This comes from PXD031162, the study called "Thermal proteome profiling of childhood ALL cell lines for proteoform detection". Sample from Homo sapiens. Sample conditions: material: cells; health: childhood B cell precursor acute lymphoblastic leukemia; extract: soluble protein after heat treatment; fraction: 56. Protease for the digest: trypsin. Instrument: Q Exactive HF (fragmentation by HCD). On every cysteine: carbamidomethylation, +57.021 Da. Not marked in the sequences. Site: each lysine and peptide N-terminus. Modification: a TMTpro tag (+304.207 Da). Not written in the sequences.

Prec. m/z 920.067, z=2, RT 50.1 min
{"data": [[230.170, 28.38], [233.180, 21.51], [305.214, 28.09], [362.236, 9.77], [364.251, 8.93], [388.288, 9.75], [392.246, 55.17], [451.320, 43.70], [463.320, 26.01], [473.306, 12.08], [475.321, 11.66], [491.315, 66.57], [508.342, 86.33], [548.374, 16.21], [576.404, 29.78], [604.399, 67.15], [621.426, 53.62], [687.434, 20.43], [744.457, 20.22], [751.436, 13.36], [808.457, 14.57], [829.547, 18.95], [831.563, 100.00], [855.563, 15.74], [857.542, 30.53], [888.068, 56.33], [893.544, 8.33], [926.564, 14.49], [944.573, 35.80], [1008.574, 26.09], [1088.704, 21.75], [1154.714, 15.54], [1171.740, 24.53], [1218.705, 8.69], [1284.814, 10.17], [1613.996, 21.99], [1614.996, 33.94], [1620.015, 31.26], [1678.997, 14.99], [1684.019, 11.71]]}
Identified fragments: y1 = 451.32 | y2 = 508.34 | y3 = 621.43 | y5 = 831.56 | y8 = 1088.70 | b1 = 392.25 | b2 = 491.32 | b3 = 604.40 | b4 = 751.44 | b5 = 808.46 | b7 = 1008.57 | b9 = 1218.71 | y9-64 = 1171.74 | y10-64 = 1284.81 | b2-18 = 473.31 | b4-64 = 687.43 | b5-64 = 744.46 | b6-64 = 857.54 | b7-64 = 944.57 | b9-64 = 1154.71 | a1 = 364.25 | a2 = 463.32 | a3 = 576.40 | precursor-64^2+ = 888.07 | whole tag = 305.21
Possible identities:
* SVIM[Oxidation]GLSPILGK, probability 99%
Modifications: oxidation on M4 | Elemental formula: C71[13C]14H149N15[15N]4O22S | Calculated monoisotopic mass: 1838.1196 Da | Bond coverage: 9 of 11 | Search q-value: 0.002 | Species: Homo sapiens | Neutral mass: 1838.119 Da | Specificity: one end was not made by the enzyme | Order not fixed by the main ion series: L6-S7, P8-I9